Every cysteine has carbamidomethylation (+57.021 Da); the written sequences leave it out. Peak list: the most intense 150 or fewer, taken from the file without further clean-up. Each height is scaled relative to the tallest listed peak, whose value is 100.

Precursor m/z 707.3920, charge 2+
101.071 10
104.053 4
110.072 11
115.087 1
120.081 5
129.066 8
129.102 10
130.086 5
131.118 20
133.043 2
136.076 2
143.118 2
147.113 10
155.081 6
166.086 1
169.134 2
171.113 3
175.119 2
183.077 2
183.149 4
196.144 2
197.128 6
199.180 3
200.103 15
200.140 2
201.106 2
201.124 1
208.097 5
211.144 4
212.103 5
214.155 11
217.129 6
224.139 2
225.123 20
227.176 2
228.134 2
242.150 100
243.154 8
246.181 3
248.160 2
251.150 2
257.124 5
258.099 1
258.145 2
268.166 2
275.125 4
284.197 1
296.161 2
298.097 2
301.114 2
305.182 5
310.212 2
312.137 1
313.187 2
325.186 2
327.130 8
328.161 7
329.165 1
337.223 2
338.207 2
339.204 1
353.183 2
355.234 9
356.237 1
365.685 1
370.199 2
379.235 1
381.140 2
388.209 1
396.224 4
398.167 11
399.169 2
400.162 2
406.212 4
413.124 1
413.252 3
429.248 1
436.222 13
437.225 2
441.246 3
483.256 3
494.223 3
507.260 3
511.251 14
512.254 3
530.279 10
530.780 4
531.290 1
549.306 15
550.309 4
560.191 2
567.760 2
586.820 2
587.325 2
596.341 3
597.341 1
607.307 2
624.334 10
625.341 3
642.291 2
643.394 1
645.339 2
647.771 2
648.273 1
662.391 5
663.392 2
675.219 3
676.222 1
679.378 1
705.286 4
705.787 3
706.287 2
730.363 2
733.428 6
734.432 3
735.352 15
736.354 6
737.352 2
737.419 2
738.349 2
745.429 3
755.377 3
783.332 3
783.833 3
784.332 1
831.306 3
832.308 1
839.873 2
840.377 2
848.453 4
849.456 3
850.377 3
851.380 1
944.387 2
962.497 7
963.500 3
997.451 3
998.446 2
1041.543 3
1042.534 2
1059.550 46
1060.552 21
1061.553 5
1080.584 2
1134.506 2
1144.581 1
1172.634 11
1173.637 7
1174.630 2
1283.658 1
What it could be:
1) IQLPNDAIIMGTK (very high)
Mods: none
Molecular formula: C62H108N16O19S
Precursor error: -0.2 ppm
Intensity explained: 61%
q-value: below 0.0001
Taxon: Dicentrarchus labrax
Precursor neutral mass: 1412.769 Da
Marked peaks: 242.150 = b2, 1059.550 = y10, 1060.552 = y10 13C, 225.123 = b2-NH3, 549.306 = y5, 511.251 = internal PNDAI, 436.222 = y4, 1172.634 = y11, 398.167 = internal PNDA, 214.155 = a2, 129.102 = y1-H2O, 530.279 = y10++, 101.071 = immonium Q, 147.113 = y1, 624.334 = internal PNDAII, 355.234 = b3, 243.154 = b2 13C, 327.130 = internal PND, 1173.637 = y11 13C, 962.497 = y9, 733.428 = y7, 130.086 = y1-NH3, 305.182 = y3, 662.391 = y6, 1061.553 = y10 13C2, 212.103 = internal PN, 530.780 = y10++ 13C, 183.149 = internal LP-CO, 848.453 = y8, 211.144 = internal LP, 550.309 = y5 13C, 104.053 = immonium M, 625.341 = internal PNDAII 13C, 512.254 = internal PNDAI 13C, 199.180 = internal II-CO, 1041.543 = y10-H2O, 963.500 = y9 13C, 849.456 = y8 13C, 734.432 = y7 13C, 399.169 = internal PNDA 13C, 587.325 = y11++ 13C, 224.139 = b2-H2O, 248.160 = y2, 227.176 = internal II, 586.820 = y11++, 337.223 = b3-H2O, 338.207 = b3-NH3, 325.186 = internal LPN, 663.392 = y6 13C, 437.225 = y4 13C, 1174.630 = y11 13C2, 301.114 = internal NDA, 356.237 = b3 13C, 339.204 = internal QLP, 1283.658 = y12-NH3

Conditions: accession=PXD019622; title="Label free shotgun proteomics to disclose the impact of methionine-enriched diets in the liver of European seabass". The origin of the sample is Dicentrarchus labrax. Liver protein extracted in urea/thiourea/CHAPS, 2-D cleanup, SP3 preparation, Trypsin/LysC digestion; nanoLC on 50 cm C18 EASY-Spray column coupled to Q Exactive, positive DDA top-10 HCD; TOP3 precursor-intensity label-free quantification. The protein sample was treated with trypsin for digestion. The data come from Q Exactive.